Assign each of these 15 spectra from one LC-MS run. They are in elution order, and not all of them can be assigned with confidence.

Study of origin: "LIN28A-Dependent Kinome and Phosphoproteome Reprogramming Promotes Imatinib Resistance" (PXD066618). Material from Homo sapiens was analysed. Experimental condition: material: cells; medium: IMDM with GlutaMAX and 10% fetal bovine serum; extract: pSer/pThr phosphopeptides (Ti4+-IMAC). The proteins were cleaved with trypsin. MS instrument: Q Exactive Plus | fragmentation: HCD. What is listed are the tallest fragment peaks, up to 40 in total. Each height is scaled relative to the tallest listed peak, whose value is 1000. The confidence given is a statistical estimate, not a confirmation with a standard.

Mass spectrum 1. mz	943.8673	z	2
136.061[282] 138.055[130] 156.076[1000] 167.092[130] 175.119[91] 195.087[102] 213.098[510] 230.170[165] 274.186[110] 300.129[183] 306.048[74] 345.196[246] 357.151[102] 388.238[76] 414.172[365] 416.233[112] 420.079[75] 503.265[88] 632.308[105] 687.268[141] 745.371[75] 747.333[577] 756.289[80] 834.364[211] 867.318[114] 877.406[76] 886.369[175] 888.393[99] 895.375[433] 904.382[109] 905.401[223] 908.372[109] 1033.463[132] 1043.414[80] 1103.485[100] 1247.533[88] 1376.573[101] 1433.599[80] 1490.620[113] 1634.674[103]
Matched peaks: 156.076 -> y1+ +H | 213.098 -> y2+ +G | 300.129 -> y3+ +S | 357.151 -> y4+ +G | 414.172 -> y5+ +G | 687.268 -> y8+ +GSE | 345.196 -> b1+ +[TMT6plex]-D | 416.233 -> b2+ +A | 503.265 -> b3+ +S | 632.308 -> b4+ +E | 747.333 -> b5+ +D | 834.364 -> b6+ +S | 905.401 -> b7+ +A | 1033.463 -> b8+ +Q | 195.087 -> y2-H2O+ | 756.289 -> y9-H3PO4+ | 388.238 -> a2+ | 877.406 -> a7+ | 230.170 -> intact tag
Sequence: [TMT6plex]-DASEDSAQS[Phospho]GSEGGSGH
Confidence: very likely, 95%
Precursor error: +1.8 ppm | Explained intensity: 63%

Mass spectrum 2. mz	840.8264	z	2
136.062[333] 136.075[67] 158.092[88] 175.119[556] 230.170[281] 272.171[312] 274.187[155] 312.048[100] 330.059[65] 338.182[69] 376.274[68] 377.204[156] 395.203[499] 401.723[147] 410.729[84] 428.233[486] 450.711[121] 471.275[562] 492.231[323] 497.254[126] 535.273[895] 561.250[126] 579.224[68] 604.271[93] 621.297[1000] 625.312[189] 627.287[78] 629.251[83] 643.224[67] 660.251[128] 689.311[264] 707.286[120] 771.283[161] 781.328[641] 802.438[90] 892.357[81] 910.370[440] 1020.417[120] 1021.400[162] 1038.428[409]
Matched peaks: 175.119 -> y1+ +R | 338.182 -> y2+ +Y | 395.203 -> y3+ +G | 621.297 -> y5+ +PE | 781.328 -> y6+ +C[Carbamidomethyl] | 910.370 -> y7+ +E | 1038.428 -> y8+ +Q | 377.204 -> b1+ +[TMT6plex]-M[Oxidation] | 492.231 -> b2+ +D | 643.224 -> b3+ +C[Trioxidation] | 771.283 -> b4+ +Q | 158.092 -> y1-NH3+ | 604.271 -> y5-NH3+ | 892.357 -> y7-H2O+ | 1020.417 -> y8-H2O+ | 1021.400 -> y8-NH3+ | 428.233 -> b2-CH4SO+ | 579.224 -> b3-CH4SO+ | 707.286 -> b4-CH4SO+ | 136.075 -> imm(Y) | 230.170 -> intact tag
Sequence: [TMT6plex]-M[Oxidation]DC[Trioxidation]QEC[Carbamidomethyl]PEGYR
Confidence: very likely, 90%
Precursor error: -2.7 ppm | Explained intensity: 60%

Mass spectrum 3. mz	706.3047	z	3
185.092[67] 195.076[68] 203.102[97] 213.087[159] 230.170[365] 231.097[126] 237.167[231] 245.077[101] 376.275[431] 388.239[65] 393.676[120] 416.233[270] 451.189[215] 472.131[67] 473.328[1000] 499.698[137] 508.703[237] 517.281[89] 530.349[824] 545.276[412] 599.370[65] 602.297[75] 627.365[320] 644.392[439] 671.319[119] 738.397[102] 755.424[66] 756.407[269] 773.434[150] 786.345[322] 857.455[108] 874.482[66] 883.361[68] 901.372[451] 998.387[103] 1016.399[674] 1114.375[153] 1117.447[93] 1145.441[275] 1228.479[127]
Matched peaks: 376.275 -> y1+ +K[TMT6plex] | 473.328 -> y2+ +P | 237.167 -> y2++ | 530.349 -> y3+ +G | 644.392 -> y4+ +N | 773.434 -> y5+ +E | 874.482 -> y6+ +T | 416.233 -> b2+ +[TMT6plex]-GE | 545.276 -> b3+ +E | 602.297 -> b4+ +G | 1114.375 -> b8+ | 627.365 -> y4-NH3+ | 755.424 -> y5-H2O+ | 756.407 -> y5-NH3+ | 857.455 -> y6-NH3+ | 671.319 -> b5-H3PO4+ | 786.345 -> b6-H3PO4+ | 901.372 -> b7-H3PO4+ | 1016.399 -> b8-H3PO4+ | 1145.441 -> b9-H3PO4+ | 388.239 -> a2+ | 517.281 -> a3+ | 203.102 -> int(ET-CO) | 213.087 -> int(ET-H2O) | 231.097 -> int(ET) | 245.077 -> int(DE) | 230.170 -> intact tag
Sequence: [TMT6plex]-GEEGS[Phospho]DDDETENGPK[TMT6plex]
Confidence: near certain, 99%
Precursor error: +1.7 ppm | Explained intensity: 84%

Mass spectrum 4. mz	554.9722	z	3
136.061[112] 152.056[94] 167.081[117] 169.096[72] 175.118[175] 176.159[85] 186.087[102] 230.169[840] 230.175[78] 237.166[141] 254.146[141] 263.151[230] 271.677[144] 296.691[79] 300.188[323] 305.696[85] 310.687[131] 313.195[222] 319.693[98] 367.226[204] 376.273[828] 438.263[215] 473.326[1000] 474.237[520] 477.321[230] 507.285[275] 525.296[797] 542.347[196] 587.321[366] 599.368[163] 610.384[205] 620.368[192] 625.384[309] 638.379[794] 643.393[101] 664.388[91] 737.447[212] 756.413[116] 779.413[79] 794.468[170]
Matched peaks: 376.273 -> y1+ +K[TMT6plex] | 473.326 -> y2+ +P | 237.166 -> y2++ | 367.226 -> b1+ +[TMT6plex]-H | 438.263 -> b2+ +A | 525.296 -> b3+ +S | 263.151 -> b3++ | 638.379 -> b4+ +L | 319.693 -> b4++ | 737.447 -> b5+ +V | 794.468 -> b6+ +G | 542.347 -> y3-H3PO4+ | 271.677 -> y3-H3PO4++ | 643.393 -> y4-H3PO4+ | 507.285 -> b3-H2O+ | 254.146 -> b3-H2O++ | 620.368 -> b4-H2O+ | 310.687 -> b4-H2O++ | 610.384 -> a4+ | 186.087 -> int(GQ) | 300.188 -> int(SLV) | 230.169 -> intact tag
Sequence: [TMT6plex]-HASLVGQTS[Phospho]PK[TMT6plex]
Confidence: near certain, 98%
Precursor error: +2.4 ppm | Explained intensity: 71%

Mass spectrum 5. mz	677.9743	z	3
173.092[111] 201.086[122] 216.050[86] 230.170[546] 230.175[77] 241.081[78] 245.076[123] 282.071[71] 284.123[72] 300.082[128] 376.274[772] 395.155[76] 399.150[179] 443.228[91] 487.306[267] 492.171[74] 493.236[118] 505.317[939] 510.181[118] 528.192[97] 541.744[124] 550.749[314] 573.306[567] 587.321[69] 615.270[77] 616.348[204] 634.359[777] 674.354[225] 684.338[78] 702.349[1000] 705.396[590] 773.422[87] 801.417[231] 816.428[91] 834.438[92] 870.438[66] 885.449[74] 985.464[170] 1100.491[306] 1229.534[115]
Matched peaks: -
Sequence: no reliable match

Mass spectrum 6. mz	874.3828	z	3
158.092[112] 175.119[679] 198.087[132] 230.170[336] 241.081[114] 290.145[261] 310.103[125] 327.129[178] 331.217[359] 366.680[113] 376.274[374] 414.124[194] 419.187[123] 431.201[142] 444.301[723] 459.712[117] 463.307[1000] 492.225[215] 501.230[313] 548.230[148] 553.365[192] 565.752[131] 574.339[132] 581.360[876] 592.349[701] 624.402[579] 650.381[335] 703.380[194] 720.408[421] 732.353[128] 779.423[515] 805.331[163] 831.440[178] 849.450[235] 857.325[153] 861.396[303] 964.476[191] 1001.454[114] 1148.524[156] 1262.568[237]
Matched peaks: -
Sequence: unidentified

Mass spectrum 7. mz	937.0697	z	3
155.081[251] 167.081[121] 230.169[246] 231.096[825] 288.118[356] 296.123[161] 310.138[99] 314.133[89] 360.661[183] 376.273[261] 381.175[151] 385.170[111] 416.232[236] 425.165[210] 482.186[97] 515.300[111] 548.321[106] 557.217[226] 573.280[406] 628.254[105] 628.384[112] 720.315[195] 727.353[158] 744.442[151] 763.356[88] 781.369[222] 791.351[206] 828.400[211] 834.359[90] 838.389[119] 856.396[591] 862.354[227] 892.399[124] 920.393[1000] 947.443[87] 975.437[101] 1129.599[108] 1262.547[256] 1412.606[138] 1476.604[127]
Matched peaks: 231.096 -> y2+ +PD | 288.118 -> y3+ +G | 781.369 -> y8+ | 838.389 -> y9+ +G | 1262.547 -> y13+ | 573.280 -> b5+ | 720.315 -> b6+ +M[Oxidation] | 791.351 -> b7+ +A | 920.393 -> b8+ +E | 1476.604 -> b14+ | 763.356 -> y8-H2O+ | 727.353 -> b7-CH4SO+ | 856.396 -> b8-CH4SO+ | 1412.606 -> b14-CH4SO+ | 892.399 -> a8+ | 155.081 -> int(GP) | 296.123 -> int(EPS-H2O) | 310.138 -> int(PPD) | 314.133 -> int(EPS) | 381.175 -> int(DAPP) | 385.170 -> int(AEPS) | 425.165 -> int(PPDD) | 482.186 -> int(PPDDG) | 557.217 -> int(PSEAGD) | 230.169 -> intact tag
Sequence: [TMT6plex]-GGGGDM[Oxidation]AEPSEAGDAPPDDGPPGELGPD
Confidence: very likely, 90%
Precursor error: +0.1 ppm | Explained intensity: 74%

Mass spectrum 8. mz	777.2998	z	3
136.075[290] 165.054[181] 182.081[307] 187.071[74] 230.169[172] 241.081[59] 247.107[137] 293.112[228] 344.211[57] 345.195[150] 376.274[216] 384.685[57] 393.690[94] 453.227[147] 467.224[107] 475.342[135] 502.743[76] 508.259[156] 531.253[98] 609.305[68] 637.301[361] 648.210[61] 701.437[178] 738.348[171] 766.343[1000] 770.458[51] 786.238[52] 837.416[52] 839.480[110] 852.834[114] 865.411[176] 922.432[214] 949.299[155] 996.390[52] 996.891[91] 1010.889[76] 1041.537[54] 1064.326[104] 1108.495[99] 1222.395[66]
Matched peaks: 182.081 -> y1+ +Y | 949.299 -> y8+ | 1064.326 -> y9+ +D | 1222.395 -> y11+ +SA | 345.195 -> b1+ +[TMT6plex]-D | 508.259 -> b2+ +Y | 637.301 -> b3+ +E | 766.343 -> b4+ +E | 865.411 -> b5+ +V | 922.432 -> b6+ +G | 1108.495 -> b8+ +AD | 293.112 -> y2-H2O+ | 609.305 -> a3+ | 738.348 -> a4+ | 837.416 -> a5+ | 187.071 -> int(AD) | 136.075 -> imm(Y) | 230.169 -> intact tag
Sequence: [TMT6plex]-DYEEVGADSADGEDEGEEY plus a sodium ion in place of a proton (+21.982 Da), site not determined
Confidence: very likely, 90%

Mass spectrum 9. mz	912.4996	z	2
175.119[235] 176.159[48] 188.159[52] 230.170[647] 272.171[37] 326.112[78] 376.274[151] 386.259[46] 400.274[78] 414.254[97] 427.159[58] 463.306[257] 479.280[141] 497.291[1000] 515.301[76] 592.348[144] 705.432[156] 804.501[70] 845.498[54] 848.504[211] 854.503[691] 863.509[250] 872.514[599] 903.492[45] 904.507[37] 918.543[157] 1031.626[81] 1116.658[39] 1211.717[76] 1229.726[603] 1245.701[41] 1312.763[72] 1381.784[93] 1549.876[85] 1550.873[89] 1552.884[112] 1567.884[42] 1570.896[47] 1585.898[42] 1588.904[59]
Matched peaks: 376.274 -> y1+ +K[TMT6plex] | 463.306 -> y2+ +S | 592.348 -> y3+ +E | 705.432 -> y4+ +L | 804.501 -> y5+ +V | 918.543 -> y6+ +N | 1031.626 -> y7+ +I | 1229.726 -> y9+ +PT | 414.254 -> b2+ +[TMT6plex]-PS | 1211.717 -> y9-H2O+ | 1312.763 -> y10-H3PO4+ | 497.291 -> b3-H3PO4+ | 386.259 -> a2+ | 863.509 -> parent-H3PO4++ | 903.492 -> parent-H2O++ | 230.170 -> intact tag
Sequence: [TMT6plex]-PST[Phospho]PTINVLESK[TMT6plex]
Confidence: likely, 65%
Could also be: [TMT6plex]-PSTPT[Phospho]INVLESK[TMT6plex] (long shot, 30%)
The doubt is over which residue is modified.

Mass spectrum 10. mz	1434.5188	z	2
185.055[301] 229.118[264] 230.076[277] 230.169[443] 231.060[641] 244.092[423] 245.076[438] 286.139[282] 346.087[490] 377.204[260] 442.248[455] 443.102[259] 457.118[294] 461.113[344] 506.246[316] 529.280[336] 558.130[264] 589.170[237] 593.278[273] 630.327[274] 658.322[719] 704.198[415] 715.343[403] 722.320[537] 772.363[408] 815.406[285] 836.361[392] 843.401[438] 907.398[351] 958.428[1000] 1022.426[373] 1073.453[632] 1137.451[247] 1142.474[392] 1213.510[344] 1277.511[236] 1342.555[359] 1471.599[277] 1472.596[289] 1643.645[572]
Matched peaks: 377.204 -> b1+ +[TMT6plex]-M[Oxidation] | 506.246 -> b2+ +E | 593.278 -> b3+ +S | 722.320 -> b4+ +E | 836.361 -> b6+ +GG | 907.398 -> b7+ +A | 1022.426 -> b8+ +D | 1137.451 -> b9+ +D | 245.076 -> y2-H2O+ | 589.170 -> y5-H2O+ | 704.198 -> y6-H2O+ | 442.248 -> b2-CH4SO+ | 529.280 -> b3-CH4SO+ | 658.322 -> b4-CH4SO+ | 715.343 -> b5-CH4SO+ | 772.363 -> b6-CH4SO+ | 843.401 -> b7-CH4SO+ | 958.428 -> b8-CH4SO+ | 1073.453 -> b9-CH4SO+ | 1277.511 -> b11-H3PO4+ | 244.092 -> int(EGG) | 286.139 -> int(GDL) | 346.087 -> int(DDD) | 461.113 -> int(DDDD) | 230.169 -> intact tag
Sequence: [TMT6plex]-M[Oxidation]ESEGGADDS[Phospho]AEEGDLLDDDDNED
Confidence: very likely, 90%
Precursor error: +1.9 ppm | Explained intensity: 67%

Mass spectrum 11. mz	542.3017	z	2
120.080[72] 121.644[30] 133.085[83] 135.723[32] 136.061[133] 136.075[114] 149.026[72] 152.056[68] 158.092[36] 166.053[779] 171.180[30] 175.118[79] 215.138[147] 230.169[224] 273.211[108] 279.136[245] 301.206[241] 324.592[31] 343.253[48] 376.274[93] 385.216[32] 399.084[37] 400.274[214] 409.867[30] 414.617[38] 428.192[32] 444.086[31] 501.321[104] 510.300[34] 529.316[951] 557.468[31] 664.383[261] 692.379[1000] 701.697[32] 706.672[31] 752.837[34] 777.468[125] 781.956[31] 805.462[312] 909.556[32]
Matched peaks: 166.053 -> y1+ +M[Oxidation] | 279.136 -> y2+ +L | 301.206 -> b1+ +[TMT6plex]-A | 400.274 -> b2+ +V | 529.316 -> b3+ +E | 692.379 -> b4+ +Y | 805.462 -> b5+ +L | 215.138 -> y2-CH4SO+ | 273.211 -> a1+ | 501.321 -> a3+ | 664.383 -> a4+ | 777.468 -> a5+ | 510.300 -> parent-CH4SO++ | 136.075 -> imm(Y) | 230.169 -> intact tag
Sequence: [TMT6plex]-AVEYLLM[Oxidation]
Confidence: near certain, 99%
Precursor error: +0.3 ppm | Explained intensity: 80%

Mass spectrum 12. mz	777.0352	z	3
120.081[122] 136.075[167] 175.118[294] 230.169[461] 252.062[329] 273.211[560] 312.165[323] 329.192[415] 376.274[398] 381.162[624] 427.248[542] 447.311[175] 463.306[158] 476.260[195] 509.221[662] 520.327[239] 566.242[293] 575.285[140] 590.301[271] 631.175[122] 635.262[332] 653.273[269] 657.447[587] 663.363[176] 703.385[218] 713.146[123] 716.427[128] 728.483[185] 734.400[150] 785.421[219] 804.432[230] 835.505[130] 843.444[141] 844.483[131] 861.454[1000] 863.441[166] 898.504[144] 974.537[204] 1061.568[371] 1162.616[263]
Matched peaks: 175.118 -> y1+ +R | 329.192 -> y3+ +PG | 476.260 -> y4+ +F | 590.301 -> y5+ +N | 703.385 -> y6+ +L | 804.432 -> y7+ +T | 861.454 -> y8+ +G | 974.537 -> y9+ +L | 1061.568 -> y10+ +S | 1162.616 -> y11+ +T | 381.162 -> b1+ +[TMT6plex]-C[Trioxidation] | 509.221 -> b2+ +Q | 566.242 -> b3+ +G | 653.273 -> b4+ +S | 312.165 -> y3-NH3+ | 843.444 -> y8-H2O+ | 635.262 -> b4-H2O+ | 120.081 -> imm(F) | 230.169 -> intact tag
Sequence: [TMT6plex]-C[Trioxidation]QGSGDDNLTSLGTLNFPGR
Confidence: very likely, 90%
Precursor error: -0.7 ppm | Explained intensity: 57%

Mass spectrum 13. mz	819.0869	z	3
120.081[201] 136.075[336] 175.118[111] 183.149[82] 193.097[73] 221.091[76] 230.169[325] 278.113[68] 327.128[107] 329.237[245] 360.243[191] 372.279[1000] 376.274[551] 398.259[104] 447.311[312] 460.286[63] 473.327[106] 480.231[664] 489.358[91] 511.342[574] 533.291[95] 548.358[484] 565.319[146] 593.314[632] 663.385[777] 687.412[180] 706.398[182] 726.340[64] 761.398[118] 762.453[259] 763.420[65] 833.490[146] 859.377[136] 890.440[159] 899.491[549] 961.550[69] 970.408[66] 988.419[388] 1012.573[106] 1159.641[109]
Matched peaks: 175.118 -> y1+ +R | 460.286 -> y4+ +ATI | 687.412 -> y6+ +NI | 899.491 -> y8+ +PD | 1012.573 -> y9+ +I | 1159.641 -> y10+ +F | 859.377 -> b5+ | 988.419 -> b6+ +E | 533.291 -> b3-H3PO4+ | 726.340 -> b4-H2O+ | 761.398 -> b5-H3PO4+ | 890.440 -> b6-H3PO4+ | 970.408 -> b6-H2O+ | 327.128 -> int(PDN) | 120.081 -> imm(F) | 230.169 -> intact tag
Sequence: [TMT6plex]-SFS[Phospho]LDEPPLFIPDNIATIR picked at isotope +1
Confidence: toss-up, 50%
Could also be: [TMT6plex]-S[Phospho]FSLDEPPLFIPDNIATIR picked at isotope +1 (toss-up, 45%)
The doubt is over which residue is modified.

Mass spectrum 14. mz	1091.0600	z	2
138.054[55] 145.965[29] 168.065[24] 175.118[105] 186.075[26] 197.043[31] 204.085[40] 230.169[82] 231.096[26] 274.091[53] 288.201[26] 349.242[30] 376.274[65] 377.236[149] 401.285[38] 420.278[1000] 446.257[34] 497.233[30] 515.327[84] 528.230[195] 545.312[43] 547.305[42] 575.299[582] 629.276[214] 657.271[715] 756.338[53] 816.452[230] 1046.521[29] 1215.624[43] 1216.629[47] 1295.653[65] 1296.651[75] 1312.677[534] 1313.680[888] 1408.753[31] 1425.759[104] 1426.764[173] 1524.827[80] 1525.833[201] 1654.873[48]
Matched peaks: 175.118 -> y1+ +R | 288.201 -> y2+ +L | 401.285 -> y3+ +L | 515.327 -> y4+ +N | 816.452 -> y7+ +TAE | 1215.624 -> y11+ | 1312.677 -> y12+ +P | 1425.759 -> y13+ +I | 1524.827 -> y14+ +V | 377.236 -> b1+ +[TMT6plex]-F | 528.230 -> b2+ +C[Trioxidation] | 657.271 -> b3+ +E | 756.338 -> b4+ +V | 1295.653 -> y12-NH3+ | 349.242 -> a1+ | 629.276 -> a3+ | 497.233 -> int(PGLND) | 230.169 -> intact tag | 1216.629 -> y11+ 13C | 1296.651 -> y12-NH3+ 13C | 1426.764 -> y13+ 13C
Sequence: [TMT6plex]-FC[Trioxidation]EVIPGLNDTAENLLR
Confidence: very likely, 90%
Precursor error: +3.1 ppm | Explained intensity: 49%

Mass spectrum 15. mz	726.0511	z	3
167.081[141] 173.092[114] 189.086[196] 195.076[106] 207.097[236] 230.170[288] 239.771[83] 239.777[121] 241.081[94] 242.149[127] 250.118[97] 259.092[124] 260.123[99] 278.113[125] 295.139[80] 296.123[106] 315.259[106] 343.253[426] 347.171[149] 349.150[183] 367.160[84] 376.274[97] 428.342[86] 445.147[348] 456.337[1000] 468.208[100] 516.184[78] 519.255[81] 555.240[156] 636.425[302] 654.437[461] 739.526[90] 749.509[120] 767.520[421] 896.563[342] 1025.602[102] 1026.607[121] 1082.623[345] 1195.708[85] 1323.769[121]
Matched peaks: 207.097 -> y2+ +TS | 343.253 -> b1+ +[TMT6plex]-I | 456.337 -> b2+ +I | 654.437 -> b4+ +PT | 767.520 -> b5+ +L | 896.563 -> b6+ +E | 1025.602 -> b7+ +E | 1082.623 -> b8+ +G | 1195.708 -> b9+ +L | 1323.769 -> b10+ +Q | 189.086 -> y2-H2O+ | 260.123 -> y3-H2O+ | 636.425 -> b4-H2O+ | 749.509 -> b5-H2O+ | 315.259 -> a1+ | 428.342 -> a2+ | 739.526 -> a5+ | 173.092 -> int(TA) | 241.081 -> int(EE-H2O) | 242.149 -> int(LQ) | 259.092 -> int(EE) | 230.170 -> intact tag | 1026.607 -> b7+ 13C
Sequence: [TMT6plex]-IIPTLEEGLQLPS[Phospho]PTATS
Confidence: very likely, 95%
Precursor error: +1.7 ppm | Explained intensity: 72%